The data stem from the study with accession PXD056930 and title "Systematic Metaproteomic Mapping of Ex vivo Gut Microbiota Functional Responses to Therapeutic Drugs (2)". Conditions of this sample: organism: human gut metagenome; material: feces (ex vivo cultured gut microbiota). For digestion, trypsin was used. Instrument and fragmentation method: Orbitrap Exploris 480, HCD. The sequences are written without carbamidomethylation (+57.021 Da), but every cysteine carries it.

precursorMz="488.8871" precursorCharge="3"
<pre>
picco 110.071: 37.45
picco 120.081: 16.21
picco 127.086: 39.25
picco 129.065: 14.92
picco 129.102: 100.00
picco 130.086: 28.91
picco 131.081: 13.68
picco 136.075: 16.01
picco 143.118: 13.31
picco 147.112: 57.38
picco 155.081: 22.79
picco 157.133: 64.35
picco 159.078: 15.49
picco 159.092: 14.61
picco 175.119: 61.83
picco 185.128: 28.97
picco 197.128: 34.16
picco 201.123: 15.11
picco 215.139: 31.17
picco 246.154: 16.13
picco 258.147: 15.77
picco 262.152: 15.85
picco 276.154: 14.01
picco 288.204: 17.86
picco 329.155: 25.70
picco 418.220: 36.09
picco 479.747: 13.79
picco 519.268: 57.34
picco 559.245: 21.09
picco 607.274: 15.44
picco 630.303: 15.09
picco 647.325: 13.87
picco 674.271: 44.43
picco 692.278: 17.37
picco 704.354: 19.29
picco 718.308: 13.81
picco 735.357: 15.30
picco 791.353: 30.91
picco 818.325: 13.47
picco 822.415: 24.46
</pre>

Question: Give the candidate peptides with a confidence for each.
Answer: TRGEDDSGQTGWR
Confidence: 0.99

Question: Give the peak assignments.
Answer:
159.092 immonium W
175.119 y1
418.220 y3
519.268 y4
559.245 b5
630.303 y5-NH3
647.325 y5
674.271 b6
704.354 y6
818.325 b8

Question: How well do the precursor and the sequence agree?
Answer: Computed m/z 488.8869, giving +0.4 ppm error.

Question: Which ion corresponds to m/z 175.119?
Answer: The peak at m/z 175.119 is y1: the last residue (R), charge 1+.

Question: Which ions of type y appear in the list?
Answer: y1, y3, y4, y5 and y6.

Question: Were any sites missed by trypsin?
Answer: 1 in total, after R2.